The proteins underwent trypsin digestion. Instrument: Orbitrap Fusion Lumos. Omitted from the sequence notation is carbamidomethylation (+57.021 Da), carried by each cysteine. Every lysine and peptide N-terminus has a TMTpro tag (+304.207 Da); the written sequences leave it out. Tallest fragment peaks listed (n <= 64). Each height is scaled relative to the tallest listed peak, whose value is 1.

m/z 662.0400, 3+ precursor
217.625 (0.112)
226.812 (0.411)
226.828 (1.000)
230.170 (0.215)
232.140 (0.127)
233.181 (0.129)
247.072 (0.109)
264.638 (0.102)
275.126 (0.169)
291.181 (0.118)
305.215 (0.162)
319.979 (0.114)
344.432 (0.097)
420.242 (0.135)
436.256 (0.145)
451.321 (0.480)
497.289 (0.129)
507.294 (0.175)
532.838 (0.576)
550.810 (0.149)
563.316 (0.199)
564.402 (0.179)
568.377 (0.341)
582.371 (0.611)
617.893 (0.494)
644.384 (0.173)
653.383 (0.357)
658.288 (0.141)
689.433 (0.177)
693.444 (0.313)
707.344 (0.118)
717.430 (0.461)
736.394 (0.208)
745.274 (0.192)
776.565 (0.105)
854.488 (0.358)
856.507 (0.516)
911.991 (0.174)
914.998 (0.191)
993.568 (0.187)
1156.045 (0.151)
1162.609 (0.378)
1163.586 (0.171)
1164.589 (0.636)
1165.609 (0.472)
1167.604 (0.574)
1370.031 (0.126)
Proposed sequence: MAPIHHHYELK
Certainty: confident
Also possible: none in contention
Calculated monoisotopic mass: 1983.1010 Da; Error: -1.4 ppm; Explained intensity: 27%; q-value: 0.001
Ion assignments:
217.625 (0.112) ?
226.812 (0.411) ?
226.828 (1.000) ?
230.170 (0.215) ?
232.140 (0.127) ?
233.181 (0.129) ?
247.072 (0.109) ?
264.638 (0.102) ?
275.126 (0.169) ?
291.181 (0.118) ?
305.215 (0.162) cleaved tag
319.979 (0.114) ?
344.432 (0.097) ?
420.242 (0.135) y4-NH3++
436.256 (0.145) b1
451.321 (0.480) y1
497.289 (0.129) y5++
507.294 (0.175) b2
532.838 (0.576) ?
550.810 (0.149) ?
563.316 (0.199) ?
564.402 (0.179) y2
568.377 (0.341) ?
582.371 (0.611) ?
617.893 (0.494) ?
644.384 (0.173) ?
653.383 (0.357) ?
658.288 (0.141) ?
689.433 (0.177) a4
693.444 (0.313) y3
707.344 (0.118) ?
717.430 (0.461) b4
736.394 (0.208) ?
745.274 (0.192) ?
776.565 (0.105) ?
854.488 (0.358) b5
856.507 (0.516) y4
911.991 (0.174) ?
914.998 (0.191) ?
993.568 (0.187) y5
1156.045 (0.151) ?
1162.609 (0.378) ?
1163.586 (0.171) ?
1164.589 (0.636) ?
1165.609 (0.472) ?
1167.604 (0.574) ?
1370.031 (0.126) ?